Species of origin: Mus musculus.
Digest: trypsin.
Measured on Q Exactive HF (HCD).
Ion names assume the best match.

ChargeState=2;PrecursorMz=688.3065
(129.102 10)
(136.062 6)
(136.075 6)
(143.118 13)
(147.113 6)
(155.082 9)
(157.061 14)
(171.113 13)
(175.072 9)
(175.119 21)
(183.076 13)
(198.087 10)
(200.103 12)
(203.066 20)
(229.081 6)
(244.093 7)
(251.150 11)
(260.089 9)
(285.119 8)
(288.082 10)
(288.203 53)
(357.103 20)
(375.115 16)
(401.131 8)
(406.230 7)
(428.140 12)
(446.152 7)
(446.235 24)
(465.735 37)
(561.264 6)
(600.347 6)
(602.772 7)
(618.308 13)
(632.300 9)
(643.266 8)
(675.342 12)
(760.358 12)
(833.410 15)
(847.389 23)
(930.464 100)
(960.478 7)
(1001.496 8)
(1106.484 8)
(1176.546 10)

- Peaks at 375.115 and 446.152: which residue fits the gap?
  Here the gap is 71.037, a match for alanine (A) with its residue mass of 71.037.

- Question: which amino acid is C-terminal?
  Arginine (R).

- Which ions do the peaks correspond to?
  930.464 → y9
288.203 → y2
465.735 → y9^2
175.119 → y1
357.103 → b4-H2O
203.066 → b2
375.115 → b4
833.410 → y8
428.140 → b5-H2O
675.342 → y6
288.082 → int DGD
175.072 → a2
260.089 → b3
155.082 → int PG
1001.496 → y10
244.093 → int GDA
446.152 → b5

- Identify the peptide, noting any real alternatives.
  SDGDAPGTANSDLR (secure)

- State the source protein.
  Cadherin-16 (Cdh16, O88338), residues 153 to 166.

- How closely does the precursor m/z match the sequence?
  The computed m/z is 688.3079; the error is therefore -2.0 ppm.